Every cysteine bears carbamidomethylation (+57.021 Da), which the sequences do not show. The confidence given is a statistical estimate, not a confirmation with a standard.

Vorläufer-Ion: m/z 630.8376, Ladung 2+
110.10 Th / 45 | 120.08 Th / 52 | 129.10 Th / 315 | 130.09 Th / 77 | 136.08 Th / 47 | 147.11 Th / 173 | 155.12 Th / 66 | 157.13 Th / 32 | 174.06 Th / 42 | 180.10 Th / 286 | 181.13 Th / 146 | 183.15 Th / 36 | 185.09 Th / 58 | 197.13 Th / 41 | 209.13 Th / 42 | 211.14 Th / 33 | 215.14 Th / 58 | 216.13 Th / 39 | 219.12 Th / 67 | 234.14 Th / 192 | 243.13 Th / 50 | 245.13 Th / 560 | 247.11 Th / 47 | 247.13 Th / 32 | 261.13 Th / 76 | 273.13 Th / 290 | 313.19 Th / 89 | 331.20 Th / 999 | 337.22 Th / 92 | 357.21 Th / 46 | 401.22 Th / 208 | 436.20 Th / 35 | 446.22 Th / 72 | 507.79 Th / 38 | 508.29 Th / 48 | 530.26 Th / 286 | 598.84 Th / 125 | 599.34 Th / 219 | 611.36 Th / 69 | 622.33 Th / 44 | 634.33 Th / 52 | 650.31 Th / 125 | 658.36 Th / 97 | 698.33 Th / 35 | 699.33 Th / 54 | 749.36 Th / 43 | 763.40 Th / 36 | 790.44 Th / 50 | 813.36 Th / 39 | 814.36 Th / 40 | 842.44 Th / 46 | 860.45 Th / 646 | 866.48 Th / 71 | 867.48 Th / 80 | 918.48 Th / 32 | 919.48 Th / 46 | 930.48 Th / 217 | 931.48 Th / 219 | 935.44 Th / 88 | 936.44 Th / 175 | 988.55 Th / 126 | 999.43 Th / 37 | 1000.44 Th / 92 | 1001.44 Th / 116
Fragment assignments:
147.11,y1
234.14,y2
331.20,y3
446.22,y4
650.31,y6
763.40,y7
860.45,y8
988.55,y9
174.06,b1
273.13,b2
401.22,b3
611.36,b5
930.48,b8
129.10,y1-H2O
130.09,y1-NH3
216.13,y2-H2O
313.19,y3-H2O
842.44,y8-H2O
245.13,a2
183.15,int PI-CO
185.09,int PS
211.14,int PI
530.26,int PIGFD
120.08,imm(F)
931.48,b8 isotope
Plausible peptides:
  [Acetyl]-MVKPIGFDPSK	0.90
Formula: C58H93N13O16S | Precursor error: +1.8 ppm | Backbone bonds with an ion: 9 of 10 | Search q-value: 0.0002 | Measured neutral mass: 1259.661 Da | Residues whose order the peaks leave open: G6-F7

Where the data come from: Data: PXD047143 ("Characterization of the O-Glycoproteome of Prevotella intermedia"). Sample: Prevotella intermedia ATCC 25611 = DSM 20706. The proteins underwent trypsin digestion. The measurements were made on Orbitrap Fusion Lumos.